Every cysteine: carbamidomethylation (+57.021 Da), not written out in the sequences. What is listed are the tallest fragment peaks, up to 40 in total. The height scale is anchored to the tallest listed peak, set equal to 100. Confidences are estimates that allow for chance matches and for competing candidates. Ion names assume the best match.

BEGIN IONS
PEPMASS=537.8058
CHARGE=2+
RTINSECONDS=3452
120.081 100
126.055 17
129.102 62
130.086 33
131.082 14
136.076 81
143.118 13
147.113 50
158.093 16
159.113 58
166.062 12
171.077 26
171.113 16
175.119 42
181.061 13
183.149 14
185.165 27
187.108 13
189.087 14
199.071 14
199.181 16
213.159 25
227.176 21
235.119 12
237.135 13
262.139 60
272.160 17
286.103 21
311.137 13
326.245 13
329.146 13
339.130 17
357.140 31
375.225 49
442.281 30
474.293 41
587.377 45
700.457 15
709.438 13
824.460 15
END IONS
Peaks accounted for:
y(1): 147.113
y(2): 262.139
y(3): 375.225
y(4): 474.293
y(5): 587.377
y(6): 700.457
y(1)-H2O: 129.102
y(1)-NH3: 130.086
b(2)-H2O: 199.071
b(3)-H2O: 286.103
b(4)-H2O: 357.140
a(2): 189.087
int(SAI): 272.160
int(IIV): 326.245
Putative IDs: {"ESSAIIVLDK": "99%"}
Cleavages seen: 6 of 9 | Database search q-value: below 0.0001 | From protein: Exported protein (PMI3386, B4F287) | Observed mass: 1073.597 Da

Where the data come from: Species listed for the study: Candida albicans and Proteus mirabilis HI4320. The sample: strain: HI4320; medium: KBM cell culture medium; treatment: none (unconditioned medium); time: 5 h. Digestion enzyme: trypsin. The data come from Q Exactive HF.